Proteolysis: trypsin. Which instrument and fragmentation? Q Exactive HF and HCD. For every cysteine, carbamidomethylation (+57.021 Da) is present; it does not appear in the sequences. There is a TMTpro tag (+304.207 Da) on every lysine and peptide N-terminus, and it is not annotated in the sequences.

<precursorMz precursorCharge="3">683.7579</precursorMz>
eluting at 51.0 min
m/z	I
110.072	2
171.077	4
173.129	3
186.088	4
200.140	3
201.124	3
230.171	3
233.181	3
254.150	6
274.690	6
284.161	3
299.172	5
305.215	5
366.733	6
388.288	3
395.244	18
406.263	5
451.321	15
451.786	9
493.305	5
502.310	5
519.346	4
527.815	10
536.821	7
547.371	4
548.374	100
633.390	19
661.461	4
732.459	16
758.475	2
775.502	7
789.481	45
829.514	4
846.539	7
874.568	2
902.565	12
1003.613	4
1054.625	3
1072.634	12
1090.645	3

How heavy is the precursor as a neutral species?
In daltons, 2048.252, from (m/z − 1.00728) × 3.

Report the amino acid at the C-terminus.
K = lysine.

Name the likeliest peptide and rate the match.
TINVGLTSIANLPK
Reliability: 99%

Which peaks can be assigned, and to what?
y2 548.374
b5 789.481
b3 633.390
b4 732.459
y1 451.321
b6 902.565
b8-H2O 1072.634
y4 775.502
y5 846.539
y2++ 274.690
b1 406.263
intact tag 305.215
int. IAN 299.172
b2 519.346
b7 1003.613
y3 661.461
y5-NH3 829.514
int. AN 186.088
b8 1090.645
int. SI-CO 173.129
int. SI 201.124
a6 874.568
y4-NH3 758.475

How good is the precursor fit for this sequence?
The deviation from the calculated m/z of 683.7570 is +1.4 ppm.

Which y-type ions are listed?
y1, y2, y3, y4 and y5.

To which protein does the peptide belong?
Acidic leucine-rich nuclear phosphoprotein 32 family member A (ANP32A, P39687), residues 49 to 62.

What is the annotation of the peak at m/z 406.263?
The ion b1 gives the peak at m/z 406.263; it corresponds to the first residue (T), charge 1+.